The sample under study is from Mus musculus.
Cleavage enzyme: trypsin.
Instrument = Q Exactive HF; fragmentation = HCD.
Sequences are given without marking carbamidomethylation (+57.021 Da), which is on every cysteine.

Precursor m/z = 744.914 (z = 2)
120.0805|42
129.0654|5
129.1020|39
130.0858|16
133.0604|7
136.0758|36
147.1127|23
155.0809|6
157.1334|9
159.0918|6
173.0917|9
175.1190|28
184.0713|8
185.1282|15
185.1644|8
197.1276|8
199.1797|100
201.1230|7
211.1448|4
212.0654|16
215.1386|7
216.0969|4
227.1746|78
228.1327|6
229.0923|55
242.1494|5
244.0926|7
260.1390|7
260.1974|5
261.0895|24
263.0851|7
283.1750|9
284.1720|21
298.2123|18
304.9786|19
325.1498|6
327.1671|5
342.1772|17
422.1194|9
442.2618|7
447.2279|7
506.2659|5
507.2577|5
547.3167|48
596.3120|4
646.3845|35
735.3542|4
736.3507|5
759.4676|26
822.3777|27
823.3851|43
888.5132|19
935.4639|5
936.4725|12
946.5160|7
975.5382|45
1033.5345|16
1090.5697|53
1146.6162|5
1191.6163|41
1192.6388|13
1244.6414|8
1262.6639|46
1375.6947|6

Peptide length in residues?
The peptide is 14 residues long.

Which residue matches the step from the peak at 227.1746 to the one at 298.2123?
They sit 71.0377 apart, and that matches alanine (A) (residue mass 71.0371).

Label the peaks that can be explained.
155.08 int AT-H2O | 157.13 int LA-CO | 173.09 int AT | 175.12 y1 | 185.13 int LA | 197.13 int TL-H2O | 199.18 a2 | 215.14 int TL | 227.17 b2 | 298.21 b3 | 547.32 y5 | 596.31 y11++ | 646.38 y6 | 759.47 y7 | 888.51 y8 | 975.54 y9 | 1090.57 y10 | 1191.62 y11 | 1244.64 y12-H2O | 1262.66 y12

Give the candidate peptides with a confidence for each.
{"ILATN(+0.98)SELVGTLTR": "near certain"}

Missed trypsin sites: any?
Missed cleavages: none.

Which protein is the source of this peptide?
TATA-box binding protein associated factor 4 (Taf4, E9QAP7), residues 809 to 822.